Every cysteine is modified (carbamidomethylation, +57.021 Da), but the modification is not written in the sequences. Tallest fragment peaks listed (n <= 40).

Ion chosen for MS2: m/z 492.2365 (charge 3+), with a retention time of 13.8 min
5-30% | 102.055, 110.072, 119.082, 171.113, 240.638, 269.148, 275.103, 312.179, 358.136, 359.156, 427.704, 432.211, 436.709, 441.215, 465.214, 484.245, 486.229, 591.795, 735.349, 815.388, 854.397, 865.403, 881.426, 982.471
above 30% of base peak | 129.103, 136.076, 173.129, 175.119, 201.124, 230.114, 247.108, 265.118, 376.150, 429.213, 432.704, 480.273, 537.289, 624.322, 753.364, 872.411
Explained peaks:
ion	m/z
y1	175.119
y2	312.179
y4	480.273
y4 2+	240.638
y5	537.289
y5 2+	269.148
y6	624.322
y7	753.364
y8	881.426
y8 2+	441.215
y9	982.471
y11 2+	591.795
y7-H2O	735.349
y8-H2O 2+	432.211
y8-NH3 2+	432.704
b2-H2O	275.103
b3-H2O	376.150
a1	102.055
a2	265.118
parent-H2O 3+	486.229
TV-CO internal	173.129
TV internal	201.124
TQ internal	230.114
TQE internal	359.156
imm H	110.072
imm Y	136.076
Candidates, best first:
  EYTVTQESGPAHR (0.99)
Formula: C62H95N19O23
Monoisotopic mass: 1473.6848 Da
Error: +1.9 ppm
Explained intensity: 70%
Backbone bonds with an ion: 9 of 12
Protein: RISC-loading complex subunit TARBP2 (TARBP2, Q15633)
Taxon: Homo sapiens
Measured neutral mass: 1473.688 Da

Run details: Organism(s): Homo sapiens. Peptide fragmentation: HCD.